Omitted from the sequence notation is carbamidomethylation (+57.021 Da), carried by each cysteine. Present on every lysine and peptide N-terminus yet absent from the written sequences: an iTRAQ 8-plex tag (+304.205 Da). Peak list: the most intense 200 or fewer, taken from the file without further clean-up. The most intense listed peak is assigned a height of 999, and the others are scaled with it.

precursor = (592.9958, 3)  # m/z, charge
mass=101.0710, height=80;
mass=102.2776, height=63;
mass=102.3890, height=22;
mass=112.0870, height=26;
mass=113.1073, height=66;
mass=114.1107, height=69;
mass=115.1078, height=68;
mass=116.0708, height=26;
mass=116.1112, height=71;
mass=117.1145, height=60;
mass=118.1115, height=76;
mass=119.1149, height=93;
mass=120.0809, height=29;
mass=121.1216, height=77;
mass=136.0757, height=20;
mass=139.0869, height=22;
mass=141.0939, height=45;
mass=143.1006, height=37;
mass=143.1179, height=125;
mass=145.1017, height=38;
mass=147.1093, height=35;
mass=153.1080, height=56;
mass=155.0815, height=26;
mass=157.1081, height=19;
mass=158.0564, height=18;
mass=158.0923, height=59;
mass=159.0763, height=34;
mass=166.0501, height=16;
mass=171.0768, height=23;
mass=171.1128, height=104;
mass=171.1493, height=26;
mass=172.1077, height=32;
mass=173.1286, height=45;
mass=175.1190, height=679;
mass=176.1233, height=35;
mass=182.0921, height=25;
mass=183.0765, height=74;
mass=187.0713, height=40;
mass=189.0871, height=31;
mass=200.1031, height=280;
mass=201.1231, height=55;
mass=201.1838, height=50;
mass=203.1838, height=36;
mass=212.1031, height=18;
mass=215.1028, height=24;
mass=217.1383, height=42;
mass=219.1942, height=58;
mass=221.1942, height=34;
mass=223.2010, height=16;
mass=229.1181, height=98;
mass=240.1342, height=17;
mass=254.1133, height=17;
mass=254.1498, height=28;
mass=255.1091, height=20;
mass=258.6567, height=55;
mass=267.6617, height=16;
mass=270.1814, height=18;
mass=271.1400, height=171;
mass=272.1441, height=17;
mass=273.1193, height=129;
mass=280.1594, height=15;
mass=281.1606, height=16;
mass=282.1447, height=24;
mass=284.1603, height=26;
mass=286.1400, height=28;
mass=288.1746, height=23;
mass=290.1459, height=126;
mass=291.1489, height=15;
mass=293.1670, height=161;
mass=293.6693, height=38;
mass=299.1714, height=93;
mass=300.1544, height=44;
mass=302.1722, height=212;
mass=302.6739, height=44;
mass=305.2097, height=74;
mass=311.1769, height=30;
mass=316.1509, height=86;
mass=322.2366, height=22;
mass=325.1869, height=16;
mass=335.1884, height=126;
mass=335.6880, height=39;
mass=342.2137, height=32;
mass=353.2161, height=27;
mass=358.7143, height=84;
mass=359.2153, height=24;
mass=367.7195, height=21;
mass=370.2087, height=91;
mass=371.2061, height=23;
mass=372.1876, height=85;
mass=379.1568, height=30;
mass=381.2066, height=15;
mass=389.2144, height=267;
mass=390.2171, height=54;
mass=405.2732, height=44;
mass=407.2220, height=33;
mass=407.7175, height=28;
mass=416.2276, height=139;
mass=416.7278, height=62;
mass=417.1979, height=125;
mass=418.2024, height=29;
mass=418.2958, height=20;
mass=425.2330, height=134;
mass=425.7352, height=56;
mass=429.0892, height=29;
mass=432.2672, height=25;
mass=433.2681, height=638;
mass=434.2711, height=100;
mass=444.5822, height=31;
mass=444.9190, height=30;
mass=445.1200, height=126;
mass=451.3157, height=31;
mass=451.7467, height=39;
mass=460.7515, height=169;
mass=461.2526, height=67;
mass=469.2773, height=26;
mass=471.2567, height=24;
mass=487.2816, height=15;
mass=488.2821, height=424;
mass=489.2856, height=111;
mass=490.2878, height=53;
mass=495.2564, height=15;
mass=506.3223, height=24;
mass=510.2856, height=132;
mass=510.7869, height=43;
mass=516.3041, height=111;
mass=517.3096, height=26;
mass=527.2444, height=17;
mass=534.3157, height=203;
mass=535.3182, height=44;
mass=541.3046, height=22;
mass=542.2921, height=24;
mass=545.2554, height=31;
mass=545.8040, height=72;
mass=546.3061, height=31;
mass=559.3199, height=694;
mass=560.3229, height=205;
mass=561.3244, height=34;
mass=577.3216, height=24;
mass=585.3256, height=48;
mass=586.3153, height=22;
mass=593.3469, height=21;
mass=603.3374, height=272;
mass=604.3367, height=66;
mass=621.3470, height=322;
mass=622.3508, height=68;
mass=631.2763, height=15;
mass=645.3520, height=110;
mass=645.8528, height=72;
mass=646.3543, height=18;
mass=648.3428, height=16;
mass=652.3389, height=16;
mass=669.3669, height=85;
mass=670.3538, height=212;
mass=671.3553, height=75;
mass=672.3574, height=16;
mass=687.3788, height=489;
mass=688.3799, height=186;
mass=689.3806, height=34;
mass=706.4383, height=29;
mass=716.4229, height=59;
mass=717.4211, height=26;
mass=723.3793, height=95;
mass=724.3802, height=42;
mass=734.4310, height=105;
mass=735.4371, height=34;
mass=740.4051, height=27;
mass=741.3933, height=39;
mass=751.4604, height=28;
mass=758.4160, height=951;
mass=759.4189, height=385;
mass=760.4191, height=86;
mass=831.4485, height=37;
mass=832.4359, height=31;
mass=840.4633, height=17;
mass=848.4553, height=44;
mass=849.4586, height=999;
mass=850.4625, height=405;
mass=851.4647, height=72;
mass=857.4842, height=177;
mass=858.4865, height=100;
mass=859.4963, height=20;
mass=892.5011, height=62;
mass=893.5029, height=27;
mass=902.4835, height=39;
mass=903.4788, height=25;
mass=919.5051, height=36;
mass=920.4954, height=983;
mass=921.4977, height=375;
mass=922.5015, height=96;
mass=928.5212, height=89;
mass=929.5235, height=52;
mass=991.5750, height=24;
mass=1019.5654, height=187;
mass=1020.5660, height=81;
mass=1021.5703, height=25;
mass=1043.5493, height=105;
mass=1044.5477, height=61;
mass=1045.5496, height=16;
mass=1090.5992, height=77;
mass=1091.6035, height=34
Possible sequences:
  QTSLDAVAQAVVDR 99%
Mods: only the fixed ones | Monoisotopic mass: 1775.9684 Da | Precursor error: -1.6 ppm | Bonds covered: 13 of 13 | Source protein: TGF-beta activated kinase 1/MAP3K7 binding protein 1 (Tab1, A0A0U1RRU5) | Residues the ladder does not order: none
Fragment ions:
| m/z | ion |
|---|---|
| 101.0710 | imm Q |
| 112.0870 | imm R-NH3 |
| 113.1073 | tag reporter |
| 114.1107 | tag reporter |
| 115.1078 | tag reporter |
| 116.1112 | tag reporter |
| 117.1145 | tag reporter |
| 118.1115 | tag reporter |
| 119.1149 | tag reporter |
| 121.1216 | tag reporter |
| 143.1179 | int AV-CO |
| 157.1081 | y1-H2O |
| 158.0923 | y1-NH3 |
| 159.0763 | int DA-CO |
| 171.0768 | int TS-H2O |
| 171.1128 | int AV |
| 172.1077 | int AQ-CO |
| 173.1286 | int SL-CO |
| 175.1190 | y1 |
| 176.1233 | y1 M+1 |
| 187.0713 | int DA |
| 189.0871 | int TS |
| 200.1031 | int AQ |
| 201.1231 | int SL |
| 215.1028 | int VD |
| 229.1181 | int LD |
| 270.1814 | int AVV |
| 271.1400 | int AQA |
| 272.1441 | int AQA M+1 |
| 273.1193 | y2-NH3 |
| 284.1603 | int TSL-H2O |
| 286.1400 | int DAV |
| 290.1459 | y2 |
| 291.1489 | y2 M+1 |
| 299.1714 | int VAQ |
| 300.1544 | int LDA |
| 302.1722 | int TSL |
| 305.2097 | tag ion |
| 316.1509 | int SLD |
| 335.1884 | y6-H2O²⁺ |
| 335.6880 | y6-H2O²⁺ M+1 |
| 370.2087 | int AVAQ |
| 371.2061 | y3-H2O |
| 372.1876 | y3-NH3 |
| 389.2144 | y3 |
| 390.2171 | y3 M+1 |
| 405.2732 | a1 |
| 417.1979 | int TSLD |
| 418.2024 | int TSLD M+1 |
| 433.2681 | b1 |
| 434.2711 | b1 M+1 |
| 471.2567 | y4-NH3 |
| 488.2821 | y4 |
| 489.2856 | y4 M+1 |
| 490.2878 | y4 M+2 |
| 506.3223 | a2 |
| 516.3041 | b2-H2O |
| 517.3096 | b2-H2O M+1 |
| 534.3157 | b2 |
| 535.3182 | b2 M+1 |
| 541.3046 | y5-H2O |
| 542.2921 | y5-NH3 |
| 559.3199 | y5 |
| 560.3229 | y5 M+1 |
| 561.3244 | y5 M+2 |
| 603.3374 | b3-H2O |
| 604.3367 | b3-H2O M+1 |
| 621.3470 | b3 |
| 622.3508 | b3 M+1 |
| 669.3669 | y6-H2O |
| 670.3538 | y6-NH3 |
| 671.3553 | y6-NH3 M+1 |
| 672.3574 | y6-NH3 M+2 |
| 687.3788 | y6 |
| 688.3799 | y6 M+1 |
| 689.3806 | y6 M+2 |
| 706.4383 | a4 |
| 716.4229 | b4-H2O |
| 717.4211 | b4-H2O M+1 |
| 734.4310 | b4 |
| 735.4371 | b4 M+1 |
| 740.4051 | y7-H2O |
| 741.3933 | y7-NH3 |
| 758.4160 | y7 |
| 759.4189 | y7 M+1 |
| 760.4191 | y7 M+2 |
| 831.4485 | b5-H2O |
| 832.4359 | b5-NH3 |
| 840.4633 | y8-NH3 |
| 849.4586 | b5 |
| 850.4625 | b5 M+1 |
| 851.4647 | b5 M+2 |
| 857.4842 | y8 |
| 858.4865 | y8 M+1 |
| 859.4963 | y8 M+2 |
| 892.5011 | a6 |
| 893.5029 | a6 M+1 |
| 902.4835 | b6-H2O |
| 903.4788 | b6-H2O M+1 |
| 920.4954 | b6 |
| 921.4977 | b6 M+1 |
| 922.5015 | b6 M+2 |
| 928.5212 | y9 |
| 929.5235 | y9 M+1 |
| 991.5750 | a7 |
| 1019.5654 | b7 |
| 1020.5660 | b7 M+1 |
| 1021.5703 | b7 M+2 |
| 1043.5493 | y10 |
| 1044.5477 | y10 M+1 |
| 1045.5496 | y10 M+2 |
| 1090.5992 | b8 |
| 1091.6035 | b8 M+1 |

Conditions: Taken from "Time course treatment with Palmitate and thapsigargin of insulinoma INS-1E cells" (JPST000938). The sample is from Rattus rattus. Sample conditions: material: INS-1E insulinoma cells; strain: INS-1E. Protease used: trypsin. Tandem mass spectra were obtained on LTQ Orbitrap Velos by means of HCD fragmentation.